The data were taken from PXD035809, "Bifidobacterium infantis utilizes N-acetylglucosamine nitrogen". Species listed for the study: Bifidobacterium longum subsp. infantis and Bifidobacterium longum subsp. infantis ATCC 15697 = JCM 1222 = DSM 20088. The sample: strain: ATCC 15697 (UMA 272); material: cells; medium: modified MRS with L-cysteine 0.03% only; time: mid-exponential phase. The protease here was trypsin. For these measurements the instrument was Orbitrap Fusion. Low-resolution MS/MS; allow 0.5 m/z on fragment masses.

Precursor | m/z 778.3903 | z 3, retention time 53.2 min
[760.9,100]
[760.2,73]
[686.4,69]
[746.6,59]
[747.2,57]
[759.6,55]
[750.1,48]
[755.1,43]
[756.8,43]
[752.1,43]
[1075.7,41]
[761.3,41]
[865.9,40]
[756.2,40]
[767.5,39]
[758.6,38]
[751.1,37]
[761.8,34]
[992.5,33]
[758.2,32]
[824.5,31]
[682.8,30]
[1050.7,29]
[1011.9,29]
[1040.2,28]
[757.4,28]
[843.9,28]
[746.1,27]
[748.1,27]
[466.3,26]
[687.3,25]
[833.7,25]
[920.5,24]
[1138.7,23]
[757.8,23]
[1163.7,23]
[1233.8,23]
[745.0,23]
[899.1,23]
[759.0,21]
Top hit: LLEIEEELGSTAQYAGYTAFK
Posterior probability: 90%
Alternatives: nothing close
PTMs: none
Calculated mass: 2332.1475 Da
Error: +0.7 ppm
Intensity explained: 16%
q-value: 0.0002
Species: Bifidobacterium longum
Observed mass: 2332.149 Da
Fragment assignments: 466.3 = y4, 686.4 = y6, 920.5 = y8, 682.8 = y13^2, 824.5 = b15^2, 843.9 = b16-H2O^2, 687.3 = y6 13C